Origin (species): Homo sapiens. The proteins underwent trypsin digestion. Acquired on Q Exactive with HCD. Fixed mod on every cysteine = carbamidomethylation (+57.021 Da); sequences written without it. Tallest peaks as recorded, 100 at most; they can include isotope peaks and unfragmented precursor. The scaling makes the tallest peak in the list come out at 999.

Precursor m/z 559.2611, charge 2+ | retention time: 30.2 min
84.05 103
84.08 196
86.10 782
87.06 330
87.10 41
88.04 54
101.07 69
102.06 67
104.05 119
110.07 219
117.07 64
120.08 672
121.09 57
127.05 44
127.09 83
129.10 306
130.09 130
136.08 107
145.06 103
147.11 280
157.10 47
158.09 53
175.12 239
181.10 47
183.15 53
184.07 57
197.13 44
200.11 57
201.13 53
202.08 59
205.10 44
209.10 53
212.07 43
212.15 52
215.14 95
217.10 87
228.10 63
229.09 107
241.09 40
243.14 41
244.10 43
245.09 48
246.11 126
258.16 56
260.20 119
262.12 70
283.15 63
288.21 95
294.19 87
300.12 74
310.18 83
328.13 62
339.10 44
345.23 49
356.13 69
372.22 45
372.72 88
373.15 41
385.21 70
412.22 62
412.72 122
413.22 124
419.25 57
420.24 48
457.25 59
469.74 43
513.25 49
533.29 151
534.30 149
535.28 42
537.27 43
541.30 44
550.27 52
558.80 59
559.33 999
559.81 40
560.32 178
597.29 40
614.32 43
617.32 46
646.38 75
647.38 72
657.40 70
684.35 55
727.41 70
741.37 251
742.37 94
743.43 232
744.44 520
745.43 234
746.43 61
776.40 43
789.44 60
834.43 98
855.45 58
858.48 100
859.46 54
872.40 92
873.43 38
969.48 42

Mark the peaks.
147.11: y1 +K | 294.19: y2 +F | 537.27: y4 +NE | 684.35: y5 +F | 741.37: y6 +G | 872.40: y7 +M | 145.06: b2 +SG | 246.11: b3 +T | 129.10: y1-H2O | 130.09: y1-NH3 | 127.05: b2-H2O | 228.10: b3-H2O | 117.07: a2 | 84.05: immonium E-H2O | 84.08: immonium K-NH3 | 87.06: immonium N | 102.06: immonium E | 104.05: immonium M | 120.08: immonium F | 121.09: immonium F M+1 | 742.37: y6 M+1

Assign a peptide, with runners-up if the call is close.
  SGTMGFNEFK 99%

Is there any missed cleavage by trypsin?
It has none.

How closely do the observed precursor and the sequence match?
The mass error is +14.9 ppm, as the calculated m/z is 559.2528.

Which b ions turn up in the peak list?
b2 and b3.